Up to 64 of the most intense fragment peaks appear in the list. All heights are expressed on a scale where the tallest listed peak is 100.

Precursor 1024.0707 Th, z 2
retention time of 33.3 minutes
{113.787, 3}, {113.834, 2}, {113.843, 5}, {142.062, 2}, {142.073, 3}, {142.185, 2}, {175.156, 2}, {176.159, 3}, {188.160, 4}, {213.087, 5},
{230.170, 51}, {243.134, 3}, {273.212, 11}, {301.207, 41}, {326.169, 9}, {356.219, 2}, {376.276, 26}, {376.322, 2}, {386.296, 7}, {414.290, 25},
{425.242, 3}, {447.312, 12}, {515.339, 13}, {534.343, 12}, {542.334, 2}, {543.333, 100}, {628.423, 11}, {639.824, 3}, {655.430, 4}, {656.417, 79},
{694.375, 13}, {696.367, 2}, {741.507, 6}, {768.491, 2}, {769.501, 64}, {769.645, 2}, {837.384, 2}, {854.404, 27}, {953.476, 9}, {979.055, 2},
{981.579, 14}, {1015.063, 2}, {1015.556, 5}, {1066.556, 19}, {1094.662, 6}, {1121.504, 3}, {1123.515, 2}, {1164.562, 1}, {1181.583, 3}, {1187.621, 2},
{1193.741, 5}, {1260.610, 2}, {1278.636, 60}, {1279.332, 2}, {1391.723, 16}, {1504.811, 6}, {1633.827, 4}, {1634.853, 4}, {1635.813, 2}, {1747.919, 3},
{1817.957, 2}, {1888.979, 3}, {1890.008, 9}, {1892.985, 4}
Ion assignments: 213.09 -> internal PD; 230.17 -> tag ion; 243.13 -> internal LE; 273.21 -> a1; 301.21 -> b1; 326.17 -> internal LPD; 356.22 -> internal LEI; 376.28 -> y1; 386.30 -> a2; 414.29 -> b2; 425.24 -> internal PDLV; 447.31 -> y2; 515.34 -> a3; 534.34 -> y3; 543.33 -> b3; 628.42 -> a4; 639.82 -> y9^2+; 656.42 -> b4; 694.38 -> y4; 696.37 -> y10^2+; 741.51 -> a5; 769.50 -> b5; 837.38 -> y5-NH3; 854.40 -> y5; 953.48 -> y6; 981.58 -> b7; 1015.06 -> precursor-H2O^2+; 1015.56 -> precursor-NH3^2+; 1066.56 -> y7; 1094.66 -> b8; 1164.56 -> y8-NH3; 1181.58 -> y8; 1193.74 -> b9; 1278.64 -> y9; 1391.72 -> y10; 1504.81 -> y11
Best candidate: (tmt)-ALEILPDLVC(cam)C(cam)SAK(tmt)
Estimated probability: 0.99
Other possibilities: none
Modifications: a TMT 6/10/11-plex tag on the N-terminus, carbamidomethylation on C10, carbamidomethylation on C11 and a TMT 6/10/11-plex tag on K14; Error: +0.5 ppm; Bond coverage: 13 of 13; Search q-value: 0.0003; From protein: T-complex protein 1 subunit theta (CCT8, Q6EE31); Position in protein: 139-152; Observed mass: 2046.127 Da

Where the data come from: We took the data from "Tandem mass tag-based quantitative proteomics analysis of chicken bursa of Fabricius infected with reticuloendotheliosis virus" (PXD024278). Sample origin: Gallus gallus. Sample conditions: strain: specific-pathogen-free chicken; material: bursa of Fabricius; fraction: 5. Proteins were cut into peptides with trypsin. MS2 spectra: HCD, acquired on Q Exactive Plus.